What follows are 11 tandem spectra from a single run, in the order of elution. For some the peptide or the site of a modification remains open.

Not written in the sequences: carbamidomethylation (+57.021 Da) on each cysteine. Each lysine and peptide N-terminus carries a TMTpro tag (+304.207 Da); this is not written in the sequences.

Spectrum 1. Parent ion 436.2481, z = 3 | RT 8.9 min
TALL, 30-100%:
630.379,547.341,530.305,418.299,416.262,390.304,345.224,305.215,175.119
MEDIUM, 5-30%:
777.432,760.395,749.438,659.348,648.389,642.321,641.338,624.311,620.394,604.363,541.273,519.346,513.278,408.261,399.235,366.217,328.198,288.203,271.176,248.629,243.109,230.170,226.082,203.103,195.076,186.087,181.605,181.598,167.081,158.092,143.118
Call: LETENAGLR
ID confidence: 0.99
Lower-ranked matches: none close
PTMs: only the fixed ones | Source protein: Prelamin-A/C (Lmna, P48678) | Neutral mass: 1305.722 Da | Residues the ladder does not order: none
Ions assigned: 418.299 (b1), 547.341 (b2), 530.305 (y5), 305.215 (whole tag), 416.262 (y4), 345.224 (y3), 175.119 (y1), 630.379 (b3-H2O), 390.304 (a1), 648.389 (b3), 513.278 (y5-NH3), 659.348 (y6), 777.432 (b4), 642.321 (y6-NH3), 328.198 (y3-NH3), 519.346 (a2), 158.092 (y1-NH3), 641.338 (y6-H2O), 288.203 (y2), 760.395 (y7), 271.176 (y2-NH3), 186.087 (internal-NA), 749.438 (a4), 243.109 (internal-NAG), 620.394 (a3), 399.235 (y4-NH3)

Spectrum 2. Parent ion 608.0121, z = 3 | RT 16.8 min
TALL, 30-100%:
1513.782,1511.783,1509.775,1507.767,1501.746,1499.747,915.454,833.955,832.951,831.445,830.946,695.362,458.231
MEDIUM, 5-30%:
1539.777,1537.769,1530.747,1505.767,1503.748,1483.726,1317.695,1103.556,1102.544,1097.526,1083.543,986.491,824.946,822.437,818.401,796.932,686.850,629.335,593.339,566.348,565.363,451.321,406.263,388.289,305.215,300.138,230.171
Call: TVTISQVSDNK and a sodium ion in place of a proton (+21.982 Da), position not fixed by the fragments
ID confidence: 0.40
Lower-ranked matches: none close
Neutral mass: 1821.014 Da
Ions assigned: 565.363 (y2), 1103.556 (y7), 305.215 (whole tag), 451.321 (y1), 1317.695 (y9), 406.263 (b1)

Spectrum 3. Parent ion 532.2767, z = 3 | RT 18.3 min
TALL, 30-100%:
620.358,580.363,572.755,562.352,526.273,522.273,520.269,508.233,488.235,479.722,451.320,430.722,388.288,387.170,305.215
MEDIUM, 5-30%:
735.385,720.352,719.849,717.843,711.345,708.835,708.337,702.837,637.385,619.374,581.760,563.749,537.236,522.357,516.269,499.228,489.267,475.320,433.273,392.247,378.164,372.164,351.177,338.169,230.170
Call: no peptide assigned
Neutral mass: 1593.808 Da

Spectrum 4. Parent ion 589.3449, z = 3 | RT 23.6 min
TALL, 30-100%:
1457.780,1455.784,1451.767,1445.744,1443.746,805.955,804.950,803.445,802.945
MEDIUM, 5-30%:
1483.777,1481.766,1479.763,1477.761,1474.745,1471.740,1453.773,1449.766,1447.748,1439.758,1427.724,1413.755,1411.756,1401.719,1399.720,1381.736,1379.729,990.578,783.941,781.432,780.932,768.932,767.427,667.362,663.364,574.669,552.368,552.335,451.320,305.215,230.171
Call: no peptide assigned
Neutral mass: 1765.013 Da

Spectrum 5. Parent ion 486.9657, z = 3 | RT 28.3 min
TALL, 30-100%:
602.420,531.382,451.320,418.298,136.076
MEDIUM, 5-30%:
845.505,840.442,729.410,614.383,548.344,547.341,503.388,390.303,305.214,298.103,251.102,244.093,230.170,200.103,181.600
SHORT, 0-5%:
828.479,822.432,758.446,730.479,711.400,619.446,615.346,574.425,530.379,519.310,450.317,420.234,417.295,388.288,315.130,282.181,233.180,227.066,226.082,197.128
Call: LIAQDYK
ID confidence: 0.98
Lower-ranked matches: none close
PTMs: only the fixed ones | Neutral mass: 1457.875 Da | Residues the ladder does not order: none
Ions assigned: 418.298 (b1), 531.382 (b2), 451.320 (y1), 136.076 (imm Y), 602.420 (b3), 614.383 (y2), 729.410 (y3), 305.214 (whole tag), 390.303 (a1), 845.505 (b5), 840.442 (y4-NH3), 503.388 (a2), 244.093 (internal-QD), 200.103 (internal-AQ), 730.479 (b4), 420.234 (y4-H2O^2), 828.479 (b5-NH3), 315.130 (internal-AQD), 574.425 (a3), 711.400 (y3-H2O)

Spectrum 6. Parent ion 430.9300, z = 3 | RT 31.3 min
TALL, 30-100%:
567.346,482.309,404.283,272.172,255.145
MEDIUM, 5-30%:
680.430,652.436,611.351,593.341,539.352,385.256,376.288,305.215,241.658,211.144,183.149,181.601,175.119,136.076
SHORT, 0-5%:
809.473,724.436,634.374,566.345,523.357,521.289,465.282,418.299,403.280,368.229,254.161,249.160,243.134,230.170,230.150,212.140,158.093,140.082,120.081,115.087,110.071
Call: VYLEPLPR
ID confidence: 0.99
Lower-ranked matches: none close
PTMs: only the fixed ones | Source protein: Alpha-2-macroglobulin (A2M, Q7SIH1) | Neutral mass: 1289.768 Da | Residues the ladder does not order: none
Ions assigned: 482.309 (y4), 567.346 (b2), 404.283 (b1), 272.172 (y2), 255.145 (y2-NH3), 680.430 (b3), 136.076 (imm Y), 376.288 (a1), 183.149 (internal-PL-CO), 539.352 (a2), 175.119 (y1), 305.215 (whole tag), 593.341 (y5-H2O), 385.256 (y3), 611.351 (y5), 652.436 (a3), 241.658 (y4^2), 211.144 (internal-PL), 158.093 (y1-NH3), 809.473 (b4), 368.229 (y3-NH3), 724.436 (y6), 465.282 (y4-NH3), 254.161 (y2-H2O), 243.134 (internal-LE)

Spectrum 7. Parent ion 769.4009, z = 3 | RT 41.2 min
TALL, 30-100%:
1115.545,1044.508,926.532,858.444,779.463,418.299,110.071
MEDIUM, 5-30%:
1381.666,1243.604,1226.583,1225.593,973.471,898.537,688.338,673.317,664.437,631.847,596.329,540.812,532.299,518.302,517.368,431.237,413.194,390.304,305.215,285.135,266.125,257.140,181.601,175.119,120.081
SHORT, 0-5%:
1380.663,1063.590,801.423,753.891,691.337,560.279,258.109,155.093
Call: IVFDFHQAADGIQEQQR
ID confidence: 0.99
Lower-ranked matches: none close
PTMs: only the fixed ones | Source protein: Adenylosuccinate synthetase isozyme 2 (Adss2, P46664) | Neutral mass: 2305.181 Da | Residues the ladder does not order: none
Ions assigned: 779.463 (b4), 858.444 (y7), 110.071 (imm H), 1115.545 (y10), 926.532 (b5), 1044.508 (y9), 418.299 (b1), 1243.604 (y11), 517.368 (b2), 973.471 (y8), 1226.583 (y11-NH3), 120.081 (imm F), 596.329 (b7^2), 285.135 (internal-FH), 898.537 (a5), 532.299 (b6^2), 688.338 (y5), 175.119 (y1), 431.237 (y3), 390.304 (a1), 266.125 (internal-HQ), 664.437 (b3), 631.847 (b8^2), 1381.666 (y12+i), 413.194 (internal-FHQ), 1225.593 (y11-H2O), 305.215 (whole tag), 257.140 (internal-FH-CO), 1380.663 (y12), 560.279 (y4), 1063.590 (b6), 801.423 (y6), 258.109 (internal-QE)

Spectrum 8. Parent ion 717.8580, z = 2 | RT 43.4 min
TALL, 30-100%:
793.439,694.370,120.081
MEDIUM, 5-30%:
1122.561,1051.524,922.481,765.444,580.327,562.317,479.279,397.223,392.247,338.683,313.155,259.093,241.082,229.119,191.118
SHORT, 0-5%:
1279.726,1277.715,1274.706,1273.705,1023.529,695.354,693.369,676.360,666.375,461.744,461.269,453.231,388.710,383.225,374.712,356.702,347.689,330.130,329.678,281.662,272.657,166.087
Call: SSTNVEEAFF
ID confidence: 0.99
Lower-ranked matches: none close
PTMs: only the fixed ones | Source protein: Ras-related protein Rab-8B (Rab8b, P61028) | Neutral mass: 1433.701 Da | Residues the ladder does not order: none
Ions assigned: 694.370 (b4), 793.439 (b5), 120.081 (imm F), 922.481 (b6), 1051.524 (b7), 580.327 (b3), 259.093 (internal-EE), 313.155 (y2), 765.444 (a5), 1122.561 (b8), 479.279 (b2), 392.247 (b1), 241.082 (internal-EE-H2O), 562.317 (b3-H2O), 229.119 (internal-VE), 166.087 (y1), 676.360 (b4-H2O), 666.375 (a4), 1023.529 (a7), 461.269 (b2-H2O), 330.130 (internal-EEA)

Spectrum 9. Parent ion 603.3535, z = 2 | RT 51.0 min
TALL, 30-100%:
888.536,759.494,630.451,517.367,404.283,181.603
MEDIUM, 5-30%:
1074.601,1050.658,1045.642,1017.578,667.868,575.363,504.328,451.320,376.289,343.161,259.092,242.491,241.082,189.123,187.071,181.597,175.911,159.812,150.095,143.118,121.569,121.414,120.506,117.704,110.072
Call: VLLEEEGL
ID confidence: 0.99
Lower-ranked matches: none close
PTMs: only the fixed ones | Source protein: 182 kDa tankyrase-1-binding protein (Tnks1bp1, P58871) | Neutral mass: 1204.692 Da | Residues the ladder does not order: none
Ions assigned: 517.367 (b2), 759.494 (b4), 630.451 (b3), 404.283 (b1), 888.536 (b5), 189.123 (y2), 241.082 (internal-EE-H2O), 376.289 (a1), 259.092 (internal-EE), 1074.601 (b7), 1017.578 (b6), 187.071 (internal-EG)

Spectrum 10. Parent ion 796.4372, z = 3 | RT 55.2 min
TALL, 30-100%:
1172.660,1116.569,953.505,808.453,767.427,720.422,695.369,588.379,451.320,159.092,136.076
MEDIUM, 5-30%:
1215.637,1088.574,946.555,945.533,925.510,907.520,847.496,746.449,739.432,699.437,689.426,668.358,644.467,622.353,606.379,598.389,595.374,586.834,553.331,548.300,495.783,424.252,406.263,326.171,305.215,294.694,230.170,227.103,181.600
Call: TFS[Formyl]VWYVPEVTGTHK
ID confidence: 0.90
Lower-ranked matches: none close
PTMs: formylation on S3 | Source protein: Filamin-A (Flna, Q8BTM8) | Neutral mass: 2386.290 Da | Residues the ladder does not order: P8-V10
Ions assigned: 767.427 (b4), 953.505 (b5), 159.092 (imm W), 451.320 (y1), 1172.660 (y8), 136.076 (imm Y), 1116.569 (b6), 588.379 (y2), 847.496 (y5), 227.103 (internal-PE), 668.358 (b3), 739.432 (a4), 1215.637 (b7), 925.510 (a5), 586.834 (y8^2), 746.449 (y4), 305.215 (whole tag), 294.694 (y2^2), 1088.574 (a6), 326.171 (internal-VPE), 406.263 (b1), 553.331 (b2), 424.252 (y5^2), 689.426 (y3)

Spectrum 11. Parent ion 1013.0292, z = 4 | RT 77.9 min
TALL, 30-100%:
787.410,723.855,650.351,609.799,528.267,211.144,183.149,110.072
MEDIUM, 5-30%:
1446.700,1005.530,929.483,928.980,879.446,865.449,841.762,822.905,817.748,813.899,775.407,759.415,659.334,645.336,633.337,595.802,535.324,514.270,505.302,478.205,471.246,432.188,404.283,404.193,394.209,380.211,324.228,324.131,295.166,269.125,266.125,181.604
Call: VMDHPGNYVEPTIVTGLAHDAPIVHQETFAPILY
ID confidence: 0.90
Lower-ranked matches: none close
PTMs: only the fixed ones | Source protein: Alpha-aminoadipic semialdehyde dehydrogenase (Aldh7a1, Q9DBF1) | Neutral mass: 4048.088 Da | Residues the ladder does not order: P5-G6, P11-T12, T15-D20, A21-A30, P31-I32, L33-Y34
Ions assigned: 787.410 (b4), 650.351 (b3), 723.855 (b10^2), 110.072 (imm H), 183.149 (internal-PI-CO), 609.799 (b8^2), 528.267 (b7^2), 211.144 (internal-PI), 659.334 (b9^2), 759.415 (a4), 269.125 (internal-PGN), 813.899 (b12-H2O^2), 404.283 (b1), 822.905 (b12^2), 394.209 (b4^2), 295.166 (y2), 432.188 (internal-PGNY), 1446.700 (b10), 266.125 (internal-HQ), 929.483 (b14^2+i), 879.446 (b13^2), 471.246 (b6^2), 324.228 (internal-PIL), 505.302 (y4), 324.131 (internal-AHD), 535.324 (b2), 817.748 (b20^3), 928.980 (b14^2)

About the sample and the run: Source organism: Mus musculus. Sample conditions: multiplex: pooled TMTpro-16plex channels of mixed experimental conditions. The peptides result from digestion with trypsin. The fragmentation method was HCD, and the measurements were made on Orbitrap Eclipse.